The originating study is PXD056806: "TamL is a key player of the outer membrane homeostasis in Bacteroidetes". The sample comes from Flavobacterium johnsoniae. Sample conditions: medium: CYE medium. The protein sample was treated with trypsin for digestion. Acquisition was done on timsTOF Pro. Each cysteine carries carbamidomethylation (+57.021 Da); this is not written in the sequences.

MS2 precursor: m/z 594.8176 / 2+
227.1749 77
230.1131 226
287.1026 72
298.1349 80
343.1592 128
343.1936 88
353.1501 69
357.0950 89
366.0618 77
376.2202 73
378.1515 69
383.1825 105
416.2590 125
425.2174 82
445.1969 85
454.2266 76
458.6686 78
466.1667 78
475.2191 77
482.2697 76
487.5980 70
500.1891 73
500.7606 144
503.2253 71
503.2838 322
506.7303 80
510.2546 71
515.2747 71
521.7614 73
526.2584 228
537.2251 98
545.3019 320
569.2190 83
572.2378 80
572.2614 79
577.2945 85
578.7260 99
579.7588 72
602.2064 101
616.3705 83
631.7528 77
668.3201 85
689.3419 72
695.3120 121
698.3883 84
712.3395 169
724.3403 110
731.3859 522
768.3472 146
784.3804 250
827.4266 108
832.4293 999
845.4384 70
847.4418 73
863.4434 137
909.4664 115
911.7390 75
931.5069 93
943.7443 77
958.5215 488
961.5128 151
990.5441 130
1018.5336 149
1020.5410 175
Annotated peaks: 416.2590 is y3, 545.3019 is y4, 731.3859 is y5, 832.4293 is y6, 931.5069 is y7, 1018.5336 is y8, 500.7606 is y8-H2O++
Matches:
1. VASVTWEQIR, 90%
Modifications: none; Chemical formula: C53H85N15O16; Precursor error: -7.8 ppm; Share of listed intensity explained: 27%; Cleavages seen: 6 of 9; Species: Flavobacterium johnsoniae; Order not shown by the fragments: V1-A2, Q8-R10